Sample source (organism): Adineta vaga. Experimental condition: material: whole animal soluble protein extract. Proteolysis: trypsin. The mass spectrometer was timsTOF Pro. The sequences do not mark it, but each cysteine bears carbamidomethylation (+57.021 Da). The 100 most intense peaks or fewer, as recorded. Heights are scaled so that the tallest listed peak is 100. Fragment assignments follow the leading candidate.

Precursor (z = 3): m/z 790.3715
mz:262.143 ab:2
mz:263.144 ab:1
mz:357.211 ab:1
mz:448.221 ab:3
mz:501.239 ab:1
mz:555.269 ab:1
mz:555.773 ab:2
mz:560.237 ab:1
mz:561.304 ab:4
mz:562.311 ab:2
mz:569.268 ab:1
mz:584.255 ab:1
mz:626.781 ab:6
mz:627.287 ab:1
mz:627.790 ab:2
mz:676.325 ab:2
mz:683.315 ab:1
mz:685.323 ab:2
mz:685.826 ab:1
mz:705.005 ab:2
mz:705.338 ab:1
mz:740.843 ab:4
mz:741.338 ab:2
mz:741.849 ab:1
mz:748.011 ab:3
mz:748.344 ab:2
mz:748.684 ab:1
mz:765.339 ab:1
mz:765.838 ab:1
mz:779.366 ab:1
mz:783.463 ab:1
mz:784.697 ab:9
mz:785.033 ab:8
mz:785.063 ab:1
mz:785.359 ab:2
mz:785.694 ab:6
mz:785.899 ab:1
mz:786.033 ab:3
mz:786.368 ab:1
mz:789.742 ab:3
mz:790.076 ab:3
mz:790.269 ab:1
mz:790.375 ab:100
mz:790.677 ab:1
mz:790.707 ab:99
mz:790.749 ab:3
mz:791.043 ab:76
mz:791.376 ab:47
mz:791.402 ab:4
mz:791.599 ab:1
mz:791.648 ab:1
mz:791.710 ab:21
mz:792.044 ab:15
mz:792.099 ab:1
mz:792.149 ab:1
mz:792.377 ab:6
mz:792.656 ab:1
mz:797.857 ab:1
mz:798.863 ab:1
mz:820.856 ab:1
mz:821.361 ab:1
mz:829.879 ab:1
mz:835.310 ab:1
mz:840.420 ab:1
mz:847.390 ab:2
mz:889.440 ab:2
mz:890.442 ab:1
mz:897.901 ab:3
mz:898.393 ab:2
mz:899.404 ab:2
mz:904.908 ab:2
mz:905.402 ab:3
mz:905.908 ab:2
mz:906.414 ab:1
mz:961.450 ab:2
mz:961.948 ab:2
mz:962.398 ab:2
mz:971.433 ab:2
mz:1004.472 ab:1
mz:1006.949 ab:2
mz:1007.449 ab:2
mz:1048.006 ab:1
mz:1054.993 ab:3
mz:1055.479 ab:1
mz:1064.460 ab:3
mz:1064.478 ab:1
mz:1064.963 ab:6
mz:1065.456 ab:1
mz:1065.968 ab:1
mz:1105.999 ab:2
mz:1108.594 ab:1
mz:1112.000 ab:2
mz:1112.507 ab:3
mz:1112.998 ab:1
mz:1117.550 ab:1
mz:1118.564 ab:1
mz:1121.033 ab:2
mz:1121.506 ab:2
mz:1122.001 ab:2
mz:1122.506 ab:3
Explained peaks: 262.143 -> y2, 448.221 -> y3, 561.304 -> y4, 676.325 -> y5, 889.440 -> y7, 1004.472 -> y8, 1117.550 -> y9, 685.323 -> y11(2+), 765.339 -> y12(2+), 897.901 -> y14(2+), 971.433 -> y15(2+), 1006.949 -> y16(2+), 1064.460 -> y17(2+), 357.211 -> b3, 569.268 -> b9(2+), 626.781 -> b10(2+), 683.315 -> b11(2+), 740.843 -> b12(2+), 797.857 -> b13(2+), 847.390 -> b14(2+), 904.908 -> b15(2+), 961.450 -> b16(2+), 1112.000 -> b18(2+), 820.856 -> y13-17(2+), 1112.507 -> y18-17(2+), 784.697 -> precursor-17(3+), 790.375 -> precursor(3+), 562.311 -> y4 M+1, 627.287 -> b10(2+) M+1, 685.826 -> y11(2+) M+1, 741.338 -> b12(2+) M+1, 765.838 -> y12(2+) M+1, 785.033 -> precursor-17(3+) M+1, 790.707 -> precursor(3+) M+1, 791.043 -> precursor(3+) M+2, 791.376 -> precursor(3+) M+3, 821.361 -> y13-17(2+) M+1, 890.442 -> y7 M+1, 905.402 -> b15(2+) M+1, 905.908 -> b15(2+) M+2, 906.414 -> b15(2+) M+3, 961.948 -> b16(2+) M+1, 1007.449 -> y16(2+) M+1, 1064.963 -> y17(2+) M+1, 1065.456 -> y17(2+) M+2
Peptide matches:
* KLDAFHQCHDLDNVDLWDK - secure
Mods: only the fixed ones
Chemical formula: C104H153N29O33S
Theoretical neutral mass: 2368.0906 Da
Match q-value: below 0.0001
Neutral mass: 2368.093 Da